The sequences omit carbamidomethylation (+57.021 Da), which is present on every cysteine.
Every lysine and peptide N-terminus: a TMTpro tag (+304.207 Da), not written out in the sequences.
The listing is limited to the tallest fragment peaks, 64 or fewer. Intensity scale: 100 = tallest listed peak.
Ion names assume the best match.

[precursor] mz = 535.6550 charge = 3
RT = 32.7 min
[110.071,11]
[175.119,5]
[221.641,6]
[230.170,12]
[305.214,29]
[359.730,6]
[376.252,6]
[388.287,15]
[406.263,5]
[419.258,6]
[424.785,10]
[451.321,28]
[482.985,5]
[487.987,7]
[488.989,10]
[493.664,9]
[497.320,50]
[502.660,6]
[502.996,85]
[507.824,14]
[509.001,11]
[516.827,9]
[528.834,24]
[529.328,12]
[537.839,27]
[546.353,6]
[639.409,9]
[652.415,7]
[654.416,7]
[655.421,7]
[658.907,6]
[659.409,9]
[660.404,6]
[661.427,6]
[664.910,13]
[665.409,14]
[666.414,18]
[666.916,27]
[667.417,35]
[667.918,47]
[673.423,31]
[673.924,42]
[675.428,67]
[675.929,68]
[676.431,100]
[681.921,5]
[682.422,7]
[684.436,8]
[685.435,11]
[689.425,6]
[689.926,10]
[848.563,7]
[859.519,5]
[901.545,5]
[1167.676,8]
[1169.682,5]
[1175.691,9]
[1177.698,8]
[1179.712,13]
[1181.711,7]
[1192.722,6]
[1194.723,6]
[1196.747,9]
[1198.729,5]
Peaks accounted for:
451.321	y1
376.252	b1
359.730	b4^2
676.431	y3-H3PO4
516.827	y6-H3PO4^2
528.834	b7-H3PO4^2
502.996	precursor-H3PO4^3
305.214	tag ion
Match: AVSRLS[Phospho]RK
ID confidence: very likely
Next best: AVS[Phospho]RLSRK, long shot
The peaks do not settle the modification site.
Modifications: phosphorylation on S6 | Elemental formula: C54[13C]14H124N17[15N]4O20P | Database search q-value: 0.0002 | Source protein: Regulator of G-protein signaling 10 (RGS10, O43665) | Protein positions: 5-12 | Neutral mass: 1603.943 Da | Order taken from the database: V2-R4, L5-R7

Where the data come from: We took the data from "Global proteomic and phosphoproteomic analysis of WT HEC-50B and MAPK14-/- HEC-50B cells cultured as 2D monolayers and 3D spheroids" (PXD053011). This sample is of Homo sapiens origin. Sample conditions: strain: HEC-50B; material: cells; time: 12 days culture; extract: phosphopeptides (Fe-NTA enrichment); mixed conditions: wild type and MAPK14 knockout, 2D monolayer and 3D spheroid; fraction: 4. The digestion used trypsin. Acquisition details: instrument Orbitrap Exploris 480, fragmentation HCD.